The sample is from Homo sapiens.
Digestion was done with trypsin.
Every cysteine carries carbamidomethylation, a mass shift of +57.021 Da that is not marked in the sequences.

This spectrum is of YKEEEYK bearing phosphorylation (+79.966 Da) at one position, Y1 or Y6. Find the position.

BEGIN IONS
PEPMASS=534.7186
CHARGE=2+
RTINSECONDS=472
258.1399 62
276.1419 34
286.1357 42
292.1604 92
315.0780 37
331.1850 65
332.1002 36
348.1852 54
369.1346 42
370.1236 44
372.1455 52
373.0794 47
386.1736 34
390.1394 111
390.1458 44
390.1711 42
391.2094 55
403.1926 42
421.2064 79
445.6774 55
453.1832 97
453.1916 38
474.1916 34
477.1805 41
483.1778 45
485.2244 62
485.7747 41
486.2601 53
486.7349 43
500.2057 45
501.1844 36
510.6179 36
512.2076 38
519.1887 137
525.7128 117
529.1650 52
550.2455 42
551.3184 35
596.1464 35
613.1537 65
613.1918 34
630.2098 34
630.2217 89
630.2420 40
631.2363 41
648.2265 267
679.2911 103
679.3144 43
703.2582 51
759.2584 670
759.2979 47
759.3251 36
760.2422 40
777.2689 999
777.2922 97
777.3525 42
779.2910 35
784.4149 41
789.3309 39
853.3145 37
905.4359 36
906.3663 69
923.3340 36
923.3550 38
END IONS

It is Y6, and not Y1, that fits y3 at 519.1887, y4 at 648.2265 and y5 at 777.2689. Modification site Y6, peptide YKEEEY(+79.97)K.

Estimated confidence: 0.98
Peak identities: b2 = 292.16; internal EY(+79.97) = 373.08; y2 = 390.14; b3-H2O = 403.19; b3 = 421.21; y6(2+) = 453.18; y3 = 519.19; parent-H2O(2+) = 525.71; b4 = 550.25; y4-H2O = 630.22; y4 = 648.23; b5 = 679.29; y5-H2O = 759.26; y5-NH3 = 760.24; y5 = 777.27